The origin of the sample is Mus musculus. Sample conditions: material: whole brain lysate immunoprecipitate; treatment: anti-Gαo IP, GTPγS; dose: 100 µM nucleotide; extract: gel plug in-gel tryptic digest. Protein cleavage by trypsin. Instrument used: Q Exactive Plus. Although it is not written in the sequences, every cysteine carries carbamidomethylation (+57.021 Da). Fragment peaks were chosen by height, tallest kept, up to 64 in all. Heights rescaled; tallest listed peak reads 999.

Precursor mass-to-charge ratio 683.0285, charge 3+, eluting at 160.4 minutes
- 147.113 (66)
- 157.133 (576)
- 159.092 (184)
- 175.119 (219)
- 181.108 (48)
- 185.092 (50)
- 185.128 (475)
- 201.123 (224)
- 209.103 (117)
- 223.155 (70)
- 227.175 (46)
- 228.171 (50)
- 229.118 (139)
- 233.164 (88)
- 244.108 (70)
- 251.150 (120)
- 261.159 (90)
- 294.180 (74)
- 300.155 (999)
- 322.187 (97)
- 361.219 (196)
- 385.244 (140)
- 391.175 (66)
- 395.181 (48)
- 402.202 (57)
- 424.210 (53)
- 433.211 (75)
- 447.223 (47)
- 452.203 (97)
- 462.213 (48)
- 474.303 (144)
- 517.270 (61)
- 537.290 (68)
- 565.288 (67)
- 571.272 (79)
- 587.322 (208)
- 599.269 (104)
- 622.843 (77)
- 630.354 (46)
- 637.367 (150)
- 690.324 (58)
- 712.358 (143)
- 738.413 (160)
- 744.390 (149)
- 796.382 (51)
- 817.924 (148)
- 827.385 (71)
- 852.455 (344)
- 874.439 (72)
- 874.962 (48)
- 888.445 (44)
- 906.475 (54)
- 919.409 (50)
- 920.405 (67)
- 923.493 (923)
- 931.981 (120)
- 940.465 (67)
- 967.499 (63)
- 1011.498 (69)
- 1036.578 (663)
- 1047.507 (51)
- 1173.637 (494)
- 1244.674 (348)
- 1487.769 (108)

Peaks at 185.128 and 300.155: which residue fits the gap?
The spacing of 115.027 matches aspartate (D), whose residue mass is 115.027.

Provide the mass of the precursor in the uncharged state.
Subtract 1.00728 from the m/z and multiply the result by 3: 2046.064 Da.

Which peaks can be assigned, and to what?
157.13: a2 | 159.09: immonium W | 175.12: y1 | 181.11: int. AH-CO | 185.13: b2 | 201.12: int. IS | 209.10: int. AH | 223.16: int. HL-CO | 229.12: int. DL | 233.16: int. LF-CO | 244.11: int. GW | 251.15: int. HL | 261.16: int. LF | 300.16: b3 | 322.19: int. AHL | 361.22: y3 | 391.18: int. FGW | 395.18: int. WAH | 433.21: int. DLFG | 447.22: int. ADLF | 452.20: int. GWAH | 462.21: int. FGWA | 474.30: y4 | 587.32: y10^2+ | 622.84: y11^2+ | 637.37: y5 | 738.41: y6 | 744.39: y13^2+ | 817.92: y14^2+ | 852.46: y7 | 874.44: b8 | 906.48: y8-NH3 | 923.49: y8 | 931.98: y16^2+ | 967.50: y17^2+ | 1011.50: b9 | 1036.58: y9 | 1173.64: y10 | 1244.67: y11 | 1487.77: y13

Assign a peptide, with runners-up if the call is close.
LADLFGWAHLANTYISVR [almost certain]

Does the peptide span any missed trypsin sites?
Zero.

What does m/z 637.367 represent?
At m/z 637.367: y5, corresponding to the last 5 residues (YISVR), charge 1+.